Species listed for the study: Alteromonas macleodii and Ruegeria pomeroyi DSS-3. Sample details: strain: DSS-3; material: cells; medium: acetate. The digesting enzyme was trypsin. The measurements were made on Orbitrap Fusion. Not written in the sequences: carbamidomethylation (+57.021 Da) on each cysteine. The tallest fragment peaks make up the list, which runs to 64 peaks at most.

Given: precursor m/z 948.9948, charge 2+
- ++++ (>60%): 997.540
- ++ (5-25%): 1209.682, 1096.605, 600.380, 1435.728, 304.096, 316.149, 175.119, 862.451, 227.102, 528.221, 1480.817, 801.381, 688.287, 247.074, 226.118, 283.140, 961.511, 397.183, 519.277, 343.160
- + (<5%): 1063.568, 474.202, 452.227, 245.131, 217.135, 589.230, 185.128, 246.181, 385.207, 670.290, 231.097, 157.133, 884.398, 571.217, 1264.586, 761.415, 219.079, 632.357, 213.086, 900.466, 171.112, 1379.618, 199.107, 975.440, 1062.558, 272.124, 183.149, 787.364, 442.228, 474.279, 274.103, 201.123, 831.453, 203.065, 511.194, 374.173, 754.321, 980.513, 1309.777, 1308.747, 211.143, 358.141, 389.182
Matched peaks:
- y1 +R, 175.12
- y6, 600.38
- y10, 997.54
- y11 +V, 1096.61
- y12 +L, 1209.68
- y13 +V, 1308.75
- y15 +GD, 1480.82
- b2 +DM, 247.07
- b3 +G, 304.10
- b5 +LG, 474.20
- b6 +D, 589.23
- b7 +V, 688.29
- b8 +L, 801.38
- b9 +V, 900.47
- y9-NH3^2, 442.23
- y10-NH3, 980.51
- b6-H2O, 571.22
- b7-H2O, 670.29
- a2, 219.08
- internal IA-CO, 157.13
- internal GL, 171.11
- internal IA, 185.13
- internal GDV, 272.12
- internal PGQ, 283.14
- internal GLGD, 343.16
- internal LGDV, 385.21
Best candidate: DMGLGDVLVPGQDAGIALR - 99%
Modifications: none
Precursor mass error: -1.3 ppm
Cleavages seen: 10 of 18
Protein match: phosphoglycolate phosphatase (gph-2, Q5LPQ2)
Residues: 29-47
Taxon: Ruegeria pomeroyi